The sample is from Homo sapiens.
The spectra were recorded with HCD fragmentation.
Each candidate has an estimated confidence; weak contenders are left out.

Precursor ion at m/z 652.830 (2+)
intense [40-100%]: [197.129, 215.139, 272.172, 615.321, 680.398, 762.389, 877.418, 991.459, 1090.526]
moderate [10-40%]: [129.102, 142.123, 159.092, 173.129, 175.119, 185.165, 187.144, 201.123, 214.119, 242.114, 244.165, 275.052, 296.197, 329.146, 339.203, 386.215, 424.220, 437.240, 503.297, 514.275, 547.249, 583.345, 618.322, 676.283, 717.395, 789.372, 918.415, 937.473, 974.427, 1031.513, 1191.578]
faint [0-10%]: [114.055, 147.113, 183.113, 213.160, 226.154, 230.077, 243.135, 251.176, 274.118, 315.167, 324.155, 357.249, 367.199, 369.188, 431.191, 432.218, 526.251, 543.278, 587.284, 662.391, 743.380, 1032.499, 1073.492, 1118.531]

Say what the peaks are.
ion	m/z
y1	175.119
y2	272.172
y3	386.215
y4	514.275
y5	615.321
y6	762.389
y7	877.418
y8	991.459
y9	1090.526
y10	1191.578
b2	215.139
b5	543.278
y3-17	369.188
y8-17	974.427
y10-18^2	587.284
b2-18	197.129
b3-18	296.197
b5-17	526.251
a2	187.144
internal TV-28	173.129
internal TV-18	183.113
internal TV	201.123
internal VN	214.119
internal ND	230.077
internal TVN	315.167
internal VND	329.146

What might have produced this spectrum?
ITVNDFTQNPR
Confidence: fairly confident, 90%

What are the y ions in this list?
y1, y2, y3, y4, y5, y6, y7, y8, y9 and y10.

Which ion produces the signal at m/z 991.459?
m/z: 991.459 | Ion: y8 | Description: the last 8 residues (NDFTQNPR), charge 1+

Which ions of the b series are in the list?
b2 and b5.